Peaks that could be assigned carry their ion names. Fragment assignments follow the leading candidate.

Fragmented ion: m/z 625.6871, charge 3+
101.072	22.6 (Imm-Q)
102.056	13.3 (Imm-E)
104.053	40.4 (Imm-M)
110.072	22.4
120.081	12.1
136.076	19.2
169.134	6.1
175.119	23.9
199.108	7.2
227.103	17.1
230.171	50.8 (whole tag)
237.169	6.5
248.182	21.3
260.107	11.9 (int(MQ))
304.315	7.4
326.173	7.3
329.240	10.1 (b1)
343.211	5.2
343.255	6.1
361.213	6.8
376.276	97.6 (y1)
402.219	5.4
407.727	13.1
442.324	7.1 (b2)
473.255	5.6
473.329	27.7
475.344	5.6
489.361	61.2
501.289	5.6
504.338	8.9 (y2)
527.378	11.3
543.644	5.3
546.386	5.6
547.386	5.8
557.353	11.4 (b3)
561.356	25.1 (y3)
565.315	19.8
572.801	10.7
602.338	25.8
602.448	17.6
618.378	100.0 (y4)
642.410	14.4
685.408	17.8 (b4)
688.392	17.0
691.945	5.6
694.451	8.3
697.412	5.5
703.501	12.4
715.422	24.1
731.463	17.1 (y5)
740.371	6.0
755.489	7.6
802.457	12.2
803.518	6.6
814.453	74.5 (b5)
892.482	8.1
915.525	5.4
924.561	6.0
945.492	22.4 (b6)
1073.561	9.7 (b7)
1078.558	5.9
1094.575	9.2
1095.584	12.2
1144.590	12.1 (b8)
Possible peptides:
1. (+229.16)-VIDQEMQAIGGQK(+229.16) (confidence 99%)
Calculated mass: 1874.0337 Da; Intensity explained: 50%; Bonds covered: 12 of 12; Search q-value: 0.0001; Source protein: Probable proline--tRNA ligase, mitochondrial (Pars2, Q5M7W7); Position in protein: 104-116; Organism: Rattus norvegicus; Neutral mass: 1874.039 Da; Order taken from the database: none

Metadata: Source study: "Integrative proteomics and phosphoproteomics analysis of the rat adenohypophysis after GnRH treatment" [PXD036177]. The material is from Rattus norvegicus. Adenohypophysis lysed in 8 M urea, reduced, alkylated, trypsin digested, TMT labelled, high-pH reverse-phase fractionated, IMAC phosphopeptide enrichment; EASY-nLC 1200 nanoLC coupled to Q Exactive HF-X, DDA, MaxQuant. The sample: material: adenohypophysis; multiplexed conditions: negative control and GnRH (gonadorelin) treated. Digestion of the proteins employed trypsin. Precursors were fragmented using HCD.